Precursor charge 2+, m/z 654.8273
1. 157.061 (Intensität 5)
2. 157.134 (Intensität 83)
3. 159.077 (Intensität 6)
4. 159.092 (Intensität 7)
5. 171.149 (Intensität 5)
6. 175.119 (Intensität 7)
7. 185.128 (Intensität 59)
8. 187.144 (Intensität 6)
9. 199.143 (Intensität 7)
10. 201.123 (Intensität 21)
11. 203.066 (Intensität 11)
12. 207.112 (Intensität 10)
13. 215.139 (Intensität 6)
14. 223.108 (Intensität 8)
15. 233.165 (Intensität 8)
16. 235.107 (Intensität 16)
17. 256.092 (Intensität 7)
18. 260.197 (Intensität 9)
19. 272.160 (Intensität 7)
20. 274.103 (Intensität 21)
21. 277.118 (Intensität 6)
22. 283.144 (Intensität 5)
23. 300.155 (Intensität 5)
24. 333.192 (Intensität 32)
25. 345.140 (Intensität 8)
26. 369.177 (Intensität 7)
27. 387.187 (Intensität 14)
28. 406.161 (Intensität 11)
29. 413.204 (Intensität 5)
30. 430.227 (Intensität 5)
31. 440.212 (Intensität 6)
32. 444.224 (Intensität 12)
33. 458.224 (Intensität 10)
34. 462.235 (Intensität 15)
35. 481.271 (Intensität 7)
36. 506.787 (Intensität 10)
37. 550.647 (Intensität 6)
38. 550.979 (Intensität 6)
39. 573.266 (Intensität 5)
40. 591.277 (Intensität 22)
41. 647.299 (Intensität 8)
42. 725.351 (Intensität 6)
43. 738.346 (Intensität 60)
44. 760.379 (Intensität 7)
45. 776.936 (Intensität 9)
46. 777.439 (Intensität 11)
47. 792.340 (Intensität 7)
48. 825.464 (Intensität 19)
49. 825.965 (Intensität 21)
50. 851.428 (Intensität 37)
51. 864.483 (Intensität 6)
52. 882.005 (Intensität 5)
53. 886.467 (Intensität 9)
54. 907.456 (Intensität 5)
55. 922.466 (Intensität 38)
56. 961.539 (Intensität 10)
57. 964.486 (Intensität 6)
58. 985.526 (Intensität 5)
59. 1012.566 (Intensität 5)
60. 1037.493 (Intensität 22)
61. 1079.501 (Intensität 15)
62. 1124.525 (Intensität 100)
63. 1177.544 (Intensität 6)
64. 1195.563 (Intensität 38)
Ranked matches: {"LASDALFEEWK": "confident"}
Molecular formula: C61H89N13O19 | Intensity explained: 69% | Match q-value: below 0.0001 | Protein: Uncharacterized protein (aq_199, O66578) | Species: Aquifex aeolicus | Measured neutral mass: 1307.640 Da
What each peak is:
- y(9), 1124.525
- a(2), 157.134
- y(5), 738.346
- b(2), 185.128
- y(10), 1195.563
- y(7), 922.466
- y(6), 851.428
- y(2), 333.192
- y(4), 591.277
- y(8), 1037.493
- int(ASD), 274.103
- y(3), 462.235
- b(4), 387.187
- y(3)-H2O, 444.224
- int(SD), 203.066
- int(FEE), 406.161
- b(5), 458.224
- int(ASDA), 345.140
- Imm-W, 159.092
- b(4)-H2O, 369.177
- b(3), 272.160
- int(ASD-H2O), 256.092
- int(FE), 277.118
- y(10)-H2O, 1177.544
- int(AS), 159.077
- b(5)-H2O, 440.212
- a(5), 430.227
- int(DAL), 300.155
- y(4)-H2O, 573.266

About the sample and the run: The biological source of the sample is Aquifex aeolicus. Sample conditions: strain: VF5; material: cells; medium: SME mineral medium with thiosulfate under H2/CO2; time: late exponential phase; extract: total protein extract (5% SDS), S-Trap digestion. Peptides were generated by digestion with trypsin. For these measurements the instrument was Q Exactive and fragmentation was done by HCD.